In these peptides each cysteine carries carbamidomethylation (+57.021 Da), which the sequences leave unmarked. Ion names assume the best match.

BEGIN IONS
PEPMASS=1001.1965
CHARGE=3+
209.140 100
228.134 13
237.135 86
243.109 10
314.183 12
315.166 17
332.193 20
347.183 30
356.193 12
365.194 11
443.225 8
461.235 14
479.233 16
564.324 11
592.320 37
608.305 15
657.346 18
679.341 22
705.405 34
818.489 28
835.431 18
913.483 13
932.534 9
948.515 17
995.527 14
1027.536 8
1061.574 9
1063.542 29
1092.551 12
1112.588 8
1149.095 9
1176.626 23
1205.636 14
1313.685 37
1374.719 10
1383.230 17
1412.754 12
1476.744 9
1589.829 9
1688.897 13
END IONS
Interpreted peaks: 332.193 y3 +QGK | 461.235 y4 +E | 608.305 y5 +F | 679.341 y6 +A | 835.431 y8 +GV | 948.515 y9 +L | 1063.542 y10 +D | 1176.626 y11 +I | 1313.685 y12 +H | 657.346 y12++ | 1412.754 y13 +V | 1092.551 y20++ | 1149.095 y21++ +I | 1205.636 y22++ +L | 1383.230 y25++ +QNI | 237.135 b2 +HV | 365.194 b3 +Q | 479.233 b4 +N | 592.320 b5 +I | 705.405 b6 +L | 818.489 b7 +I | 932.534 b8 +N | 1061.574 b9 +E | 1476.744 b13 | 1589.829 b14 +L | 1688.897 b15 +V | 913.483 b16++ +H | 1027.536 b18++ +ID | 1112.588 b20++ +LG | 314.183 y3-H2O | 315.166 y3-NH3 | 443.225 y4-H2O | 1374.719 y25-NH3++ | 347.183 b3-H2O | 209.140 a2 | 564.324 a5 | 995.527 precursor-NH3+++ | 228.134 int VQ | 243.109 int QN | 356.193 int QNI
Possible identities:
* HVQNILINEQSAELVHIDLGVAFEQGK | very high
Molecular formula: C133H213N37O42; Intensity explained: 100%; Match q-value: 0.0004; Protein's organism: Homo sapiens; Precursor neutral mass: 3000.568 Da; Order taken from the database: H1-V2, Q10-E13, Q25-K27

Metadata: The sample comes from Homo sapiens. Protein digestion was performed with trypsin. Analysis was carried out on Orbitrap Exploris 480. Processing: isotope clusters collapsed and converted to charge 1; other peaks left as measured.